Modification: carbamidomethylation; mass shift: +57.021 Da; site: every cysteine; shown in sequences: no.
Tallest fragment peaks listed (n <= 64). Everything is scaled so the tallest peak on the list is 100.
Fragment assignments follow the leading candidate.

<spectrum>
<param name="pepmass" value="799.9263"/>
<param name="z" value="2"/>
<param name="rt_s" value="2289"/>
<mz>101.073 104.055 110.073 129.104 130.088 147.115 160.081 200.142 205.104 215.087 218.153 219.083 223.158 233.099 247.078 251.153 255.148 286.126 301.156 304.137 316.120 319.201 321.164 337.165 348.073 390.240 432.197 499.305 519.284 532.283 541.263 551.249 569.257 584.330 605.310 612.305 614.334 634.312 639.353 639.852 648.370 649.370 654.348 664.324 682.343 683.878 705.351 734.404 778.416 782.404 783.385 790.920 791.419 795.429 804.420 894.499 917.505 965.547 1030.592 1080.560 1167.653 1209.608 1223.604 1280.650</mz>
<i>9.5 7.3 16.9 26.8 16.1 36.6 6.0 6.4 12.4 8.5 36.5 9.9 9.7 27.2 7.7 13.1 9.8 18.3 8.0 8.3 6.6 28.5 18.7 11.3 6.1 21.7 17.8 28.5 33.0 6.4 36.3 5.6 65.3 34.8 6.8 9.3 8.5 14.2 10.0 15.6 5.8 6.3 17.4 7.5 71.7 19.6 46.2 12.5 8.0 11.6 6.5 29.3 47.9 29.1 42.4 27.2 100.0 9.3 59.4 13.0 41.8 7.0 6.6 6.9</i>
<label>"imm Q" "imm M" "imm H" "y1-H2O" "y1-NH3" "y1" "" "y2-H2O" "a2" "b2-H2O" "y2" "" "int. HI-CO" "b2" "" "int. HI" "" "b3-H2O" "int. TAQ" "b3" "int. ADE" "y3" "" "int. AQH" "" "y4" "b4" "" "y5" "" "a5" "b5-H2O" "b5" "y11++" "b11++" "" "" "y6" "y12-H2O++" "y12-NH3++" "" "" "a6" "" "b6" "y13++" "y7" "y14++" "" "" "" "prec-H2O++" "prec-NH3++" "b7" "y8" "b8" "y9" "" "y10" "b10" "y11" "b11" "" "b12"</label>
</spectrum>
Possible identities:
#1 MTAQHILVADEATAK (0.99)
Modifications: none; Chemical formula: C68H115N19O23S; Monoisotopic mass: 1597.8134 Da; Protein's organism: Carnobacterium maltaromaticum

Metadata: Experimental condition: material: bacterial cells; medium: meat simulation medium; time: exponential growth phase. The enzyme used for digestion was trypsin. Fragmentation by HCD; spectra measured on Q Exactive HF-X.